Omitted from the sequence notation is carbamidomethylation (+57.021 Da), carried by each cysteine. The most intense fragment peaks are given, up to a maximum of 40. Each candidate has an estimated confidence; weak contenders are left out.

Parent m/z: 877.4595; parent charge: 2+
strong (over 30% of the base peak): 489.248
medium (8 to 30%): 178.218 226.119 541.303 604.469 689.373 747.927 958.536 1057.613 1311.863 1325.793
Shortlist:
1. SGDPGPSVVGLVSIPGMGK (confidence 90%)
Calculated mass: 1752.9080 Da
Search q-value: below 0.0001
From protein: Adhesion G protein-coupled receptor E2 (ADGRE2, Q9UHX3)
Protein's organism: Homo sapiens
Residues the ladder does not order: S1-D3, P4-V8, G10-V12, S13-I14, P15-K19
Interpreted peaks: y5 (489.248); y7 (689.373); y16(2+) (747.927); y10 (958.536); y11 (1057.613)

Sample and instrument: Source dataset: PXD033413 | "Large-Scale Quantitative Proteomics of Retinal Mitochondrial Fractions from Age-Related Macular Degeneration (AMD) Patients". Organism of origin: Homo sapiens. Sample details: material: retinal pigment epithelium, organelle-enriched fraction; clinical group: early AMD (Minnesota Grading System stage 2). Protease used: trypsin. Mass spectrometer: Orbitrap Fusion Lumos.